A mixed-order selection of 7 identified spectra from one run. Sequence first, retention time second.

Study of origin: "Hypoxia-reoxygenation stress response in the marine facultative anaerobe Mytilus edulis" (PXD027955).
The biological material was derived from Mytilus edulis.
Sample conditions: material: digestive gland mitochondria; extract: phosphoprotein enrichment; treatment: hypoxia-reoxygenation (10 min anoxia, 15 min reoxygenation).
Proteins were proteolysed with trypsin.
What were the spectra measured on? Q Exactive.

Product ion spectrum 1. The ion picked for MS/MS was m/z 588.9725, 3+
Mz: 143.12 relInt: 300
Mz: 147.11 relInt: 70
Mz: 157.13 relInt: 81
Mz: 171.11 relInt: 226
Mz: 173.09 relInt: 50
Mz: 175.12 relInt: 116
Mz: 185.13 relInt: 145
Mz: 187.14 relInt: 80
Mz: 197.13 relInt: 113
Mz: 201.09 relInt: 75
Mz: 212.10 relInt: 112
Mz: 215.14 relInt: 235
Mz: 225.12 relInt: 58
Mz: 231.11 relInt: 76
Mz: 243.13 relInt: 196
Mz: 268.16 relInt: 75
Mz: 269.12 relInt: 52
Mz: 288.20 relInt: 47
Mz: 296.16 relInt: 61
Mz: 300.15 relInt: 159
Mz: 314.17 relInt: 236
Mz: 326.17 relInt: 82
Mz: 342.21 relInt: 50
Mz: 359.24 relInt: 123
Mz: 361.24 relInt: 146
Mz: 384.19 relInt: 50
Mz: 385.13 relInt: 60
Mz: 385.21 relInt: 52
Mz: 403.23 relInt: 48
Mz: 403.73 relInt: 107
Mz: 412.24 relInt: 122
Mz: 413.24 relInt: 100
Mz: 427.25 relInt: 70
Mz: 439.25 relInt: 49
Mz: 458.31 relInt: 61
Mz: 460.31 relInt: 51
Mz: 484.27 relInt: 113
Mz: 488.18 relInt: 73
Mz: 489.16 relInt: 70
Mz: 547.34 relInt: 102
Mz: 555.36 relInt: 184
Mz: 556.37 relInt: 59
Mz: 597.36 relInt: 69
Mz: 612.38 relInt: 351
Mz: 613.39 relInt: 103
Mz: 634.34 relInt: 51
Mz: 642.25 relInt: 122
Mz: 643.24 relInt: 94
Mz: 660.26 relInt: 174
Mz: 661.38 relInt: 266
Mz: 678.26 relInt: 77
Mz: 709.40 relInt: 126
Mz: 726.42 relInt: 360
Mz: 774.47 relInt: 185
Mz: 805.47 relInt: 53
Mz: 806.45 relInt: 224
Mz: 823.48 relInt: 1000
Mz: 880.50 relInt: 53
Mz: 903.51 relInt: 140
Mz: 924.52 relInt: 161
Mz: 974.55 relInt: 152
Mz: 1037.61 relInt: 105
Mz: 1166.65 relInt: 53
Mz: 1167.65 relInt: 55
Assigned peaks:
147.11 y1
361.24 y3
460.31 y4
547.34 y5
661.38 y6
774.47 y7
903.51 y8
974.55 y9
678.26 b6
488.18 b4-H2O
489.16 b4-NH3
660.26 b6-H2O
Candidate sequences:
1) QFDDATIAEINSVTLK, 99%
Recorded at 114.6 min

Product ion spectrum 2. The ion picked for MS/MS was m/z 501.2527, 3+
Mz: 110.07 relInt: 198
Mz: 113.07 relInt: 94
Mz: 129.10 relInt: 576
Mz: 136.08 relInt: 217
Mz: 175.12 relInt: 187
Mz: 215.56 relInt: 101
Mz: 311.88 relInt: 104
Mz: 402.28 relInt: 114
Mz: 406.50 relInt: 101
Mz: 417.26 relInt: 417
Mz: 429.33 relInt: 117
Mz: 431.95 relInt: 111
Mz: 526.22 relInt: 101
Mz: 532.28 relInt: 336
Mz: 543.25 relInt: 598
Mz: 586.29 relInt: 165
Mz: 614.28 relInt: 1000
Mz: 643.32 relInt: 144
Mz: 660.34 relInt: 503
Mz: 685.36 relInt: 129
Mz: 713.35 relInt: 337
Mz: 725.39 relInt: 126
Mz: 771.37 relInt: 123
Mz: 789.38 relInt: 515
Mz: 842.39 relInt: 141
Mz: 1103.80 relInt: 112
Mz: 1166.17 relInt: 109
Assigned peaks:
175.12 y1
417.26 y3
532.28 y4
660.34 y5
789.38 y6
543.25 b4
614.28 b5
713.35 b6
842.39 b7
643.32 y5-NH3
771.37 y6-H2O
526.22 b4-NH3
685.36 a6
Candidate sequences:
1) QREEAVEQDKNR, 90%
Recorded at 11.2 min

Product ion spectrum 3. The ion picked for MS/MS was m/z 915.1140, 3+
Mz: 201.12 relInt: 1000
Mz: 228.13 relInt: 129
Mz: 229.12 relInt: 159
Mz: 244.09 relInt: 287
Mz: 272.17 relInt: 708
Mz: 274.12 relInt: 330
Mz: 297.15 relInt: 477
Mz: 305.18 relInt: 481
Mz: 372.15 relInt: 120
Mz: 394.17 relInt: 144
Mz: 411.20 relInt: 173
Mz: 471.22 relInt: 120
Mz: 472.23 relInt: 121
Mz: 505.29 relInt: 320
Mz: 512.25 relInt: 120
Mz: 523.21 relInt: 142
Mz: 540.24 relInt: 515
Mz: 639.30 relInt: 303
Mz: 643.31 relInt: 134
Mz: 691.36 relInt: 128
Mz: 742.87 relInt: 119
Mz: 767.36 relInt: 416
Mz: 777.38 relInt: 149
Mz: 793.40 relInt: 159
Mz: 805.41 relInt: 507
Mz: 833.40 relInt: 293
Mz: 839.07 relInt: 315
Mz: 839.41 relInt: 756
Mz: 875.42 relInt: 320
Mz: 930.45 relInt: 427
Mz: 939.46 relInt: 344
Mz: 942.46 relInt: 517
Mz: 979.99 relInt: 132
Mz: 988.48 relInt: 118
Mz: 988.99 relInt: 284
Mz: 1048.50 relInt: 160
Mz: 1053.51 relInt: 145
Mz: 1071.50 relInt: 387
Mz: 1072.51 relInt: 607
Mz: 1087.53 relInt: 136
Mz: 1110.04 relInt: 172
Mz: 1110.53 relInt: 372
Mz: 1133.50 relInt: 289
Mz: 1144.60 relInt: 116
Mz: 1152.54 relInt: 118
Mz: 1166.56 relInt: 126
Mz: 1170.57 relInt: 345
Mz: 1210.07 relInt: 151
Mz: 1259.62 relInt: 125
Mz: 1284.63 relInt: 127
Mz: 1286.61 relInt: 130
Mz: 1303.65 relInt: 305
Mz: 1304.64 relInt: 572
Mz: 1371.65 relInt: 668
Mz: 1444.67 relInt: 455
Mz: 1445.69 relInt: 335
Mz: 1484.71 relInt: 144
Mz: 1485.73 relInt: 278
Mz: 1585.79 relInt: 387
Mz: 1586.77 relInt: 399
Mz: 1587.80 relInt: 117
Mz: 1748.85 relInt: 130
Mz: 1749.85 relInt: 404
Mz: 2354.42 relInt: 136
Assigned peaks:
305.18 y3
505.29 y5
691.36 y7
805.41 y8
942.46 y9
1071.50 y10
1170.57 y11
1284.63 y12
1371.65 y13
1484.71 y14
742.87 y14++
1585.79 y15
793.40 y15++
1748.85 y16
988.48 y18++
1110.04 y20++
839.07 y23+++
229.12 b2
639.30 b6
1053.51 y10-H2O
930.45 y17-NH3++
979.99 y18-NH3++
201.12 a2
297.15 internal PAQ
372.15 internal QNE
411.20 internal PAQN
540.24 internal PAQNE
839.41 y23+++ isotope
Candidate sequences:
1) DIPAQNEVQYTISNVEHNADTVSAK, 99%
Recorded at 115.2 min

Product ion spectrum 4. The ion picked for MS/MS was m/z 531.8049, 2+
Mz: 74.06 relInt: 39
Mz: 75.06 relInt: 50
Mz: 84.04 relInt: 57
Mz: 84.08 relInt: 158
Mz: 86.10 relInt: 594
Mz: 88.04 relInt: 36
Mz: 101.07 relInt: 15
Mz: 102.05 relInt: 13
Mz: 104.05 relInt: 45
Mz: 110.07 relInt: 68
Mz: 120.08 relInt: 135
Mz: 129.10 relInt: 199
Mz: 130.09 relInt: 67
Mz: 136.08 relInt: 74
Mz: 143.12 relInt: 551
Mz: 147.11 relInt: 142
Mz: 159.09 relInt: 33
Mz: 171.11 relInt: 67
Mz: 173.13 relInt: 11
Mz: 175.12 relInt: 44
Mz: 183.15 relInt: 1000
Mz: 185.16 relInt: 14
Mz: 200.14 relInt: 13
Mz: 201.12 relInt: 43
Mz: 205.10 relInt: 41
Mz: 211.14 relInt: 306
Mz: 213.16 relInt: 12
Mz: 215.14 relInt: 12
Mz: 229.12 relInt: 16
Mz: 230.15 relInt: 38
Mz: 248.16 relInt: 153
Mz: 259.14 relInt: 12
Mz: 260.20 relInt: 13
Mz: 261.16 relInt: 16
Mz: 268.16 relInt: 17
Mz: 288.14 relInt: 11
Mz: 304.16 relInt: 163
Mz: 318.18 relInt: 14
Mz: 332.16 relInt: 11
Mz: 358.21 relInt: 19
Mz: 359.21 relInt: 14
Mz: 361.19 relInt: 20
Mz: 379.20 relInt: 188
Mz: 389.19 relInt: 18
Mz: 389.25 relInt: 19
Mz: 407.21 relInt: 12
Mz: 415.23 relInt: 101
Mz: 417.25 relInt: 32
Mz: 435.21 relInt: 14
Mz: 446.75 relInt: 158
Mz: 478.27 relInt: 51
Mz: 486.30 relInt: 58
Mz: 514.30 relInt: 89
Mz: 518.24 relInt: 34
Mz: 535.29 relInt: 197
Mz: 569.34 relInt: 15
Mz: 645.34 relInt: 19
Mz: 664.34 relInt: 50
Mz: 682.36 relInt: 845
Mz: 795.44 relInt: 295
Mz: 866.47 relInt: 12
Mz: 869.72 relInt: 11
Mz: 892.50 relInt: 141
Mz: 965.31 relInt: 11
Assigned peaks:
147.11 y1
248.16 y2
379.20 y3
478.27 y4
535.29 y5
682.36 y6
795.44 y7
892.50 y8
446.75 y8++
171.11 b2
268.16 b3
129.10 y1-H2O
130.09 y1-NH3
230.15 y2-H2O
361.19 y3-H2O
259.14 y5-H2O++
664.34 y6-H2O
143.12 a2
183.15 internal IP-CO
205.10 internal FG
211.14 internal IP
261.16 internal IF
288.14 internal GVM
304.16 internal FGV
318.18 internal IFG
332.16 internal VMT
358.21 internal PIF
389.19 internal GVMT
415.23 internal PIFG
417.25 internal IFGV
435.21 internal FGVM
514.30 internal PIFGV
645.34 internal PIFGVM
74.06 immonium T
84.08 immonium K-NH3
86.10 immonium L/I
104.05 immonium M
120.08 immonium F
Candidate sequences:
1) GIPIFGVMTK, 99%
Recorded at 102.0 min

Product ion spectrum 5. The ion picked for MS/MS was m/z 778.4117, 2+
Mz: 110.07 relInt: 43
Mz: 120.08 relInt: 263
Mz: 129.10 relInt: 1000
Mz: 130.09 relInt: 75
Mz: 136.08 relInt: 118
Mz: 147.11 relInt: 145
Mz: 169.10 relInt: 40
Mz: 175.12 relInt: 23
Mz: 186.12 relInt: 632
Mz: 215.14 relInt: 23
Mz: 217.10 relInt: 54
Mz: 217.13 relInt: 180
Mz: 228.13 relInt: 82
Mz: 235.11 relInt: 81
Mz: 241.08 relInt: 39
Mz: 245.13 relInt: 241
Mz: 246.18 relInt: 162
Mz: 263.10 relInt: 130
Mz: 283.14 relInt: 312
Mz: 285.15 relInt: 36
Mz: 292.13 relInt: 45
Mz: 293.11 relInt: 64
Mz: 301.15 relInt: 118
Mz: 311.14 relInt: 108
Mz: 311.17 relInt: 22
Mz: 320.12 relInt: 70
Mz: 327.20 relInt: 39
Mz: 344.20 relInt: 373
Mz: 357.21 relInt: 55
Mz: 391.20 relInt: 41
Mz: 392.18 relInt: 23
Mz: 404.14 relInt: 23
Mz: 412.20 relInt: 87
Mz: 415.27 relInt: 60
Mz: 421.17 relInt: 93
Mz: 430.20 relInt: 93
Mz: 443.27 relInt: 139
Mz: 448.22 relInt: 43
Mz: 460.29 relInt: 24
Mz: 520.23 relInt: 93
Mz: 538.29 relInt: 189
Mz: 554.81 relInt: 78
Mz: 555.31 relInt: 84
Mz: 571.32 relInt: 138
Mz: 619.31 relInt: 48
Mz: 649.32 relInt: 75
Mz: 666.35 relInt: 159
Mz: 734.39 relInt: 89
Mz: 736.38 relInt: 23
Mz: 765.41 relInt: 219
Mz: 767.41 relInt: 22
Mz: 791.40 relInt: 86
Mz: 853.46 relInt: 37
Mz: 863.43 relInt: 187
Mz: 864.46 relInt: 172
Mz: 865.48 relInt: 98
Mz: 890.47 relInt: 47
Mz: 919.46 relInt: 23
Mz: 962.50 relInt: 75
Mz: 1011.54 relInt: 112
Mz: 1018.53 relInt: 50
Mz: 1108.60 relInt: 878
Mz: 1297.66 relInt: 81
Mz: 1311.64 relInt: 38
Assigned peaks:
147.11 y1
246.18 y2
538.29 y4
666.35 y5
765.41 y6
1011.54 y8
1108.60 y9
554.81 y9++
263.10 b2
320.12 b3
448.22 b4
791.40 b7
890.47 b8
1018.53 b9
129.10 y1-H2O
130.09 y1-NH3
357.21 y3-H2O
649.32 y5-NH3
430.20 b4-H2O
235.11 a2
292.13 a3
301.15 internal DGK
327.20 internal VVQ
344.20 internal PFV
391.20 internal VQY
392.18 internal YEV
421.17 internal QYE
443.27 internal PFVV
520.23 internal VQYE
571.32 internal PFVVQ
734.39 internal PFVVQY
120.08 immonium F
136.08 immonium Y
555.31 y9++ isotope
Candidate sequences:
1) FDGKPFVVQYEVK, 99%
Recorded at 80.8 min

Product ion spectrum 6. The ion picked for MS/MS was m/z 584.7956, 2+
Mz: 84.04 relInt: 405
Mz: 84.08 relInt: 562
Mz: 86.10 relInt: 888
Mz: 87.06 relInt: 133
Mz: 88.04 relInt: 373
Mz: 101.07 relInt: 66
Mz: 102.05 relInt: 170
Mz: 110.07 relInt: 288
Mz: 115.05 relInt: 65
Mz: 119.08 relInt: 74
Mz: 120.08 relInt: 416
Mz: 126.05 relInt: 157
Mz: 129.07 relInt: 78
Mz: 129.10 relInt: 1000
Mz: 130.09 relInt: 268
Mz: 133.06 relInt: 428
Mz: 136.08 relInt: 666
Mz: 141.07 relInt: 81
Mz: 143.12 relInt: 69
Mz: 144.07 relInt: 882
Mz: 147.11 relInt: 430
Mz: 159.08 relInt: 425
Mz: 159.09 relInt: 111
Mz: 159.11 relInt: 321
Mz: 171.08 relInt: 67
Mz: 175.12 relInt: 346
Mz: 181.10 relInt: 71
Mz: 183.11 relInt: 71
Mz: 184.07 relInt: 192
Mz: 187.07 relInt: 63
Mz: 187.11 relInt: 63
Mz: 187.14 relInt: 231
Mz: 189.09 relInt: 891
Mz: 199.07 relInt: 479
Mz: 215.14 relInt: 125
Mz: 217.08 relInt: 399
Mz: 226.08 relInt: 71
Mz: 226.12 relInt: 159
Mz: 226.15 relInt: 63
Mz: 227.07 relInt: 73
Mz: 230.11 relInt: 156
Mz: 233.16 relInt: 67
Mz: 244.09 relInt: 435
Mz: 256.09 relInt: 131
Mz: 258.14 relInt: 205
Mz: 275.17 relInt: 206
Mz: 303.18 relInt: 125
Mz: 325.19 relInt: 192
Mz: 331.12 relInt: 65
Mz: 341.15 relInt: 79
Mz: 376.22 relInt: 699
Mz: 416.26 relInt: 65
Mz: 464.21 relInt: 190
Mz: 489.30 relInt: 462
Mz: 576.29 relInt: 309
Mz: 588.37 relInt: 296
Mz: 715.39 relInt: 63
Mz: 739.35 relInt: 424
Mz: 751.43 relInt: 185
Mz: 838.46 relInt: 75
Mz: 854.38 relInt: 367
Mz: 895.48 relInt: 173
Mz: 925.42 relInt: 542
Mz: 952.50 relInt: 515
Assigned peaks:
147.11 y1
275.17 y2
376.22 y3
489.30 y4
588.37 y5
751.43 y6
838.46 y7
895.48 y8
952.50 y9
217.08 b2
331.12 b4
129.10 y1-H2O
130.09 y1-NH3
258.14 y2-NH3
199.07 b2-H2O
256.09 b3-H2O
88.04 a1
189.09 a2
87.06 internal GG-CO
115.05 internal GG
141.07 internal TG-H2O
159.08 internal TG
187.14 internal IT-CO
215.14 internal IT
230.11 internal TQ
84.04 immonium Q-NH3
84.08 immonium K-NH3
86.10 immonium L/I
101.07 immonium Q
136.08 immonium Y
Candidate sequences:
1) DTGGSYVITQK, 99%
Apparently also in the isolation window: DQADYC[+57.0215]IQR/2 at m/z 584.76, with y1 175.12, b2 244.09, y2 303.18, y3 416.26, y5 739.35, y6 854.38, y7 925.42
Recorded at 47.6 min

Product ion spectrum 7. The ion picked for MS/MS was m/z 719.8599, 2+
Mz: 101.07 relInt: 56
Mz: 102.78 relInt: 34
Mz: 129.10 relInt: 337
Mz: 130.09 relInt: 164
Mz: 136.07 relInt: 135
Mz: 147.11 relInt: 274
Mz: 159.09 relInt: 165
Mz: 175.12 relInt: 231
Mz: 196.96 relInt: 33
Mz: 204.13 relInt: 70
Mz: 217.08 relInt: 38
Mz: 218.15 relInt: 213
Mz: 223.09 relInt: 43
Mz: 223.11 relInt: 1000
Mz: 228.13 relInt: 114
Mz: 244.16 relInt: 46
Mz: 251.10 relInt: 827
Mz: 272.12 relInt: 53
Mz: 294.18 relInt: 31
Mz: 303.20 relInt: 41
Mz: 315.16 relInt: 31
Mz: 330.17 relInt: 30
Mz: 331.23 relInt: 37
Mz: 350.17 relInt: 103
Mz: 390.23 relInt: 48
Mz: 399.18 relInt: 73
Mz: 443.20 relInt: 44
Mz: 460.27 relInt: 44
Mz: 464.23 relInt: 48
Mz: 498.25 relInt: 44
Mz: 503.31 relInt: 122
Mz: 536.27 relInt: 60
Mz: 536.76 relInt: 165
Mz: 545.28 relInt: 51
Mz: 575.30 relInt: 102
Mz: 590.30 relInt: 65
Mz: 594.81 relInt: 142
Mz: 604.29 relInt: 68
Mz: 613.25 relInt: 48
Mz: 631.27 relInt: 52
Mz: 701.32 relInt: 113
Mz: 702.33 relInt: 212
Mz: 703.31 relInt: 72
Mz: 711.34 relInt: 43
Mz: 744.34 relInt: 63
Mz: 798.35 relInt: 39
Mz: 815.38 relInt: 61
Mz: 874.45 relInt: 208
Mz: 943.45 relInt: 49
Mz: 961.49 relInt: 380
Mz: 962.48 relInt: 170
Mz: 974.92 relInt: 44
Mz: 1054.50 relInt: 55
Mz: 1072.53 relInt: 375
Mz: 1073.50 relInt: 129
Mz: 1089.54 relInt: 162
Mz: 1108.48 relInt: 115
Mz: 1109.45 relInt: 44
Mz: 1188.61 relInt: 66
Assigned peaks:
147.11 y1
218.15 y2
331.23 y3
460.27 y4
575.30 y5
874.45 y8
961.49 y9
1089.54 y10
545.28 y10++
1188.61 y11
594.81 y11++
251.10 b2
350.17 b3
1108.48 b10
129.10 y1-H2O
130.09 y1-NH3
1072.53 y10-NH3
536.27 y10-H2O++
536.76 y10-NH3++
223.11 a2
711.34 parent-NH3++
228.13 internal VQ
315.16 internal VQS
101.07 immonium Q
136.07 immonium Y
Candidate sequences:
1) SYVQSGNKDELAK, 99%
Recorded at 25.5 min